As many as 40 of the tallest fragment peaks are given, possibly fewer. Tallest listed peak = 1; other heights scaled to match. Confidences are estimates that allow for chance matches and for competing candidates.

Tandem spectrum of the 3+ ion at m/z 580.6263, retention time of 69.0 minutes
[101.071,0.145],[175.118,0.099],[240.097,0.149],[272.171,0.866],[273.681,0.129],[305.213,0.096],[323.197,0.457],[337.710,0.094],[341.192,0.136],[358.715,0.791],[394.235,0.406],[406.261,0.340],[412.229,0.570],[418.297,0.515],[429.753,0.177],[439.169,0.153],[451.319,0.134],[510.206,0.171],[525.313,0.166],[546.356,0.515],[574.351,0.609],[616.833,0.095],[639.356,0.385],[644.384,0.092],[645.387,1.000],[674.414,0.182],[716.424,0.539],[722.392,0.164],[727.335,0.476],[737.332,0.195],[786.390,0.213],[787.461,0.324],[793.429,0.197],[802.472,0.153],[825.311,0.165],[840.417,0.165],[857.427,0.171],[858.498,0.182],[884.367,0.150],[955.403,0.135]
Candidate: (+304.21)-IQQQLGEEAS(+79.97)PR (firm)
Chemical formula: C64[13C]7H120N19[15N]2O27P
Mass error: -0.3 ppm
Share of listed intensity explained: 38%
Precursor neutral mass: 1738.857 Da
Residues the ladder does not order: G6-E8
Annotation: immonium Q at 101.071 | y1 at 175.118 | y2 at 272.171 | whole tag at 305.213 | y3-H3PO4 at 341.192 | y4-H3PO4 at 412.229 | b1 at 418.297 | y3 at 439.169 | y4 at 510.206 | b2 at 546.356 | b3 at 674.414 | y7-H3PO4 at 727.335 | b4 at 802.472 | y7 at 825.311 | y8-H3PO4 at 840.417

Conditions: Sample details: fraction: 1. The proteins underwent trypsin digestion. The spectra were recorded with HCD fragmentation.